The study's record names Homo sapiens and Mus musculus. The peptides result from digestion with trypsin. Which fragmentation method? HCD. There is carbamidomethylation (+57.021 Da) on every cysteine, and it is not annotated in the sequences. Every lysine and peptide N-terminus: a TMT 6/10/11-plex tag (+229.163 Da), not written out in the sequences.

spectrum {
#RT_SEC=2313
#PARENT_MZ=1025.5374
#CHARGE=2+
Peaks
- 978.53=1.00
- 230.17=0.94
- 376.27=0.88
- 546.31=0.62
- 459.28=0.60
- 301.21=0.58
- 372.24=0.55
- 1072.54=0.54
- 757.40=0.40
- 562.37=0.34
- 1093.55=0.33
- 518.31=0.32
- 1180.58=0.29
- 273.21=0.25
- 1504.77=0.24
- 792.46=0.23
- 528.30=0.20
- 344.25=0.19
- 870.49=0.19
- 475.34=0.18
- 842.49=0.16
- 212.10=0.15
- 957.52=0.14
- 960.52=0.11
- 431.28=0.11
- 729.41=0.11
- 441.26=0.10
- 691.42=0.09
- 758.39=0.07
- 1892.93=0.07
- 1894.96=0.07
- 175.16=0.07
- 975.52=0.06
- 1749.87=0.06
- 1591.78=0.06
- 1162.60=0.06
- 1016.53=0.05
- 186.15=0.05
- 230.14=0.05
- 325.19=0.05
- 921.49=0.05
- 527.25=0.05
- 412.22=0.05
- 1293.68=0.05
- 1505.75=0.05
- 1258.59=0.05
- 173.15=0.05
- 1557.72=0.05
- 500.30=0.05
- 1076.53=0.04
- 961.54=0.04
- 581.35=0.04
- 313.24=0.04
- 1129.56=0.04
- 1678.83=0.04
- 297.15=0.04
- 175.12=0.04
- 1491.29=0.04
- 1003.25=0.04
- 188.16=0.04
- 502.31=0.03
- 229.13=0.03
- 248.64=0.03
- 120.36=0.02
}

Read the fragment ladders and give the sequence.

At charge 2+, a precursor m/z of 1025.5374 gives a neutral mass of 2049.060 Da.

y ladder as read from the C-terminus, with water plus a proton (19.018) as the base:
y1 376.27: +357.25 = K(+229.16)
y2 475.34: +99.07 = V
y3 562.37: +87.03 = S
y4 691.42: +129.05 = E
y5 792.46: +101.04 = T
y? 978.53: +186.07 = a gap that could be W, or A + D, or E + G
y? 1093.55: +115.02 = tentatively D
y? 1180.58: +87.03 = S
y? 1504.77: +324.19 = a gap that this step does not resolve
y? 1591.78: +87.01 = S
y? 1678.83: +87.05 = S
y? 1749.87: +71.04 = A
Subtracting the last y ion from MH+: 300.20 = A with the terminal +229.16

b series | from N-terminus | start H+ (1.007):
b1 301.21: +300.20 = A with the terminal +229.16
b2 372.24: +71.03 = A
b3 459.28: +87.04 = S
b4 546.31: +87.03 = S
b6 757.40: +211.09 = a gap that could be N + P
b7 870.49: +113.09 = L/I
b8 957.52: +87.03 = S
b9 1072.54: +115.02 = tentatively D
b10 1129.56: +57.02 = G

The complement of y 792.46 lies 129.05 from b 1129.56: E

Combined: AASS(211.09 Da)LS(115.02 Da)GETESVK. These steps give only the mass of each gap. L = Leu or Ile.

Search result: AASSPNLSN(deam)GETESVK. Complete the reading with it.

Gap 211.09 -> PN (211.096)
Gap 115.02 -> N(deam) (115.027)
Total: 2049.063 Da calculated, 2049.060 Da from the precursor.

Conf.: very high
Fragment assignments:
mz,ion
212.10,int PN
230.17,tag ion
273.21,a1
301.21,b1
325.19,int PNL
344.25,a2
372.24,b2
376.27,y1
412.22,int SPNL
431.28,a3
441.26,b3-H2O
459.28,b3
475.34,y2
518.31,a4
527.25,int PNLSN(deam)
528.30,b4-H2O
546.31,b4
562.37,y3
691.42,y4
729.41,a6
757.40,b6
792.46,y5
842.49,a7
870.49,b7
957.52,b8
960.52,y7-H2O
978.53,y7
1016.53,p-H2O^2+
1072.54,b9
1076.53,y8-NH3
1093.55,y8
1129.56,b10
1180.58,y9
1504.77,y12
1557.72,b14-H2O
1591.78,y13
1678.83,y14
1749.87,y15